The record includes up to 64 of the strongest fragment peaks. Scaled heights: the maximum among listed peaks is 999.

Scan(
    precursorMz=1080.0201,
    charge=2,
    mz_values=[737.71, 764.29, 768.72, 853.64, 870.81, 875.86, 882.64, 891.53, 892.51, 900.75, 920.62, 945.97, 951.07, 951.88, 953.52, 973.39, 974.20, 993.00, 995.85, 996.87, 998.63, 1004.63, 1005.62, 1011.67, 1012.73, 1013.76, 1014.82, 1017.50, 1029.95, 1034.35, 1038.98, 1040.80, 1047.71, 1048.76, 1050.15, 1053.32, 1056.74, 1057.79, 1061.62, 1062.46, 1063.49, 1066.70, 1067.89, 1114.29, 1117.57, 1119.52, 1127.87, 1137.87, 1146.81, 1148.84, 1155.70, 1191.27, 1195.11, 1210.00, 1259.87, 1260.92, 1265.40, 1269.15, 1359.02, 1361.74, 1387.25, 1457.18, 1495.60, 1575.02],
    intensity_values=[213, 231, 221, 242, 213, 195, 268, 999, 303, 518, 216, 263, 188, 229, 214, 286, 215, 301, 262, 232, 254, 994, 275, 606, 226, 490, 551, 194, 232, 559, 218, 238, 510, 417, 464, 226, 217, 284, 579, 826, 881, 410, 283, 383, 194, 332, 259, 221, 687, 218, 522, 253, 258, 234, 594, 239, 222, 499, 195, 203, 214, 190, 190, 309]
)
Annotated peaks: [(891.53, "y7"), (1004.63, "y8"), (1146.81, "y10"), (1259.87, "y11"), (1155.70, "b13"), (900.75, "b10"), (1013.76, "b11"), (1575.02, "y14"), (892.51, "y7+i"), (1005.62, "y8+i"), (882.64, "b10-H2O"), (995.85, "b11-H2O"), (1127.87, "a13"), (1260.92, "y11+i"), (1137.87, "b13-H2O"), (1359.02, "y12")]
Putative IDs:
1. SGAAQGLSEVLAALGM[+15.9949]DYFDK - 90%
Modifications: oxidation on M16 | Formula: C94H147N23O33S | Theoretical neutral mass: 2158.0252 Da | Mass error: +0.2 ppm | Explained intensity: 32% | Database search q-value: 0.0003 | Taxon: Selaginella moellendorffii

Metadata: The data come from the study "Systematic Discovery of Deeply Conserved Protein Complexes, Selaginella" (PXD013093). Derived from Selaginella moellendorffii. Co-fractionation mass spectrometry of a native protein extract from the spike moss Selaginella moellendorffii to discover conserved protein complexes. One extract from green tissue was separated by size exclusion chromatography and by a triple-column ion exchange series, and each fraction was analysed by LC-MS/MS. Conditions of this sample: run type: fraction series; material: green tissue; extract: native protein extract, size exclusion chromatography; fraction: SEC fraction 05. Peptides were generated by digestion with trypsin. Mass spectrometer: Orbitrap Fusion Lumos. Fragment tolerance: 0.5 m/z.